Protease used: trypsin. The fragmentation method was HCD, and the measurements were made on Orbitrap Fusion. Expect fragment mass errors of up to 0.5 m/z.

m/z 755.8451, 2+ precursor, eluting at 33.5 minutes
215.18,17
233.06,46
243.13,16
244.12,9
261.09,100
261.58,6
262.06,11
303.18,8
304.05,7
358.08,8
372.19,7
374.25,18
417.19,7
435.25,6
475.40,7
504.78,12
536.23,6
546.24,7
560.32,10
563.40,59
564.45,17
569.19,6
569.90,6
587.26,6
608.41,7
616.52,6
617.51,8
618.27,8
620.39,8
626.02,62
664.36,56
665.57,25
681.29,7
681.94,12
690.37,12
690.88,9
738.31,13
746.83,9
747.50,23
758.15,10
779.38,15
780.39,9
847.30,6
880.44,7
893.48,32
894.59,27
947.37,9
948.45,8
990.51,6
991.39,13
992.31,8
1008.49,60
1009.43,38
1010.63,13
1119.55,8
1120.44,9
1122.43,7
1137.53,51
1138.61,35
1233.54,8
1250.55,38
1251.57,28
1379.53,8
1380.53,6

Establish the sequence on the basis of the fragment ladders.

The precursor's neutral mass is 1509.676 Da, given m/z 755.8451 and charge 2+.

y ladder (C-terminus first), start = water + proton (19.018):
y2 303.18: +284.16 = possibly F + H, or H + M(+15.99), or K/Q + R (order not shown)
y4 563.40: +260.22 = possibly E + M, or F + L/I, or L/I + M(+15.99), or P + Y (order not shown)
y5 664.36: +100.96 = T
y6 779.38: +115.02 = D
y7 893.48: +114.10 = N
y8 1008.49: +115.01 = D
y9 1137.53: +129.04 = E
y10 1250.55: +113.02 = L/I
y11 1379.53: +128.98 = E
Gap from the last y ion to MH+: 131.15 = M

b ladder, starting at 1.007 for a proton, read from the N-terminus:
b2 261.09: +260.08 = possibly E + M, or F + L/I, or L/I + M(+15.99), or P + Y (order not shown)
b3 374.25: +113.16 = L/I
b5 618.27: +244.02 = possibly D + E, or F + P, or L/I + M, or M(+15.99) + P (order not shown)
b7 847.30: +229.03 = possibly D + N, or K/Q + T (order not shown)

These steps get as far as MELEDNDT(260.22 Da)(284.16 Da), leaving the gaps open. Read L as L or I.

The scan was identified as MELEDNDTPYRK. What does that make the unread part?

260.22: PY, 260.116 by calculation
284.16: RK, 284.196 by calculation
Calculated mass 1509.677 Da; observed 1509.676 Da.

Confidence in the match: 0.99
Interpreted peaks:
  233.06 a2
  243.13 b2-H2O
  261.09 b2
  303.18 y2
  374.25 b3
  504.78 y8++
  546.24 y4-NH3
  560.32 y9-H2O++
  563.40 y4
  564.45 y4 iso1
  569.19 y9++
  618.27 b5
  626.02 y10++
  664.36 y5
  681.29 y11-H2O++
  690.37 y11++
  746.83 prec-H2O++
  779.38 y6
  780.39 y6 iso1
  847.30 b7
  893.48 y7
  990.51 y8-H2O
  991.39 y8-NH3
  992.31 y8-NH3 iso1
  1008.49 y8
  1009.43 y8 iso1
  1119.55 y9-H2O
  1120.44 y9-NH3
  1137.53 y9
  1138.61 y9 iso1
  1233.54 y10-NH3
  1250.55 y10
  1251.57 y10 iso1
  1379.53 y11
  1380.53 y11 iso1